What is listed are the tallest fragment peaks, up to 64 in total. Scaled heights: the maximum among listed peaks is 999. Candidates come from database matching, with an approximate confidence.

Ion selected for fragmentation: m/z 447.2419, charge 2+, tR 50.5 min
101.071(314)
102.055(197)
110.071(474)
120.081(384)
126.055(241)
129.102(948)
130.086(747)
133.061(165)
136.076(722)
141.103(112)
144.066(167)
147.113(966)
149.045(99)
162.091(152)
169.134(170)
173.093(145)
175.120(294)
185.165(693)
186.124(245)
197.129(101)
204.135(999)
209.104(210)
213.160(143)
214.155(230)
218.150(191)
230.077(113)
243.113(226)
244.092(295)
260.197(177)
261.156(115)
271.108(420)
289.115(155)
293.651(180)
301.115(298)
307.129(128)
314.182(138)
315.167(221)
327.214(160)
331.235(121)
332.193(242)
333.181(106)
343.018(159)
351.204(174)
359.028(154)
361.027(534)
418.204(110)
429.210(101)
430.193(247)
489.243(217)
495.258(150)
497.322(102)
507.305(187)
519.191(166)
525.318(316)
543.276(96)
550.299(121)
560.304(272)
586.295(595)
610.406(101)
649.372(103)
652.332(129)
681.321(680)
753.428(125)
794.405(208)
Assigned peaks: imm(E) = 102.055, imm(F) = 120.081, y1-H2O = 129.102, y1-NH3 = 130.086, y1 = 147.113, a2 = 185.165, y2-H2O = 186.124, y2 = 204.135, b2 = 213.160, internal GEG = 244.092, y3 = 351.204, y5 = 495.258, b6 = 543.276, y7 = 681.321, y8 = 794.405
Interpretation: VLGEGSFGK
Confidence in the match: 0.99
Modifications: none
Formula: C40H64N10O13
Intensity explained: 40%
Source protein: Ribosomal protein S6 kinase (100529213, A0A8R2GCS7)
Location: 84-92
Neutral mass: 892.469 Da
Order not fixed by the main ion series: G3-E4, G5-S6

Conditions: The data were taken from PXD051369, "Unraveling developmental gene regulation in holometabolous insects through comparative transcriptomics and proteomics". Organism(s): Bombyx mori. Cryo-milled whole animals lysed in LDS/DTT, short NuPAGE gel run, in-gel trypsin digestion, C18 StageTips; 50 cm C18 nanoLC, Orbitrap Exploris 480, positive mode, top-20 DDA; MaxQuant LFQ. The sample: material: whole animal; time: egg, freshly laid (white); stage: egg. The digesting enzyme was trypsin. Spectra were acquired by HCD fragmentation; the instrument was Orbitrap Exploris 480.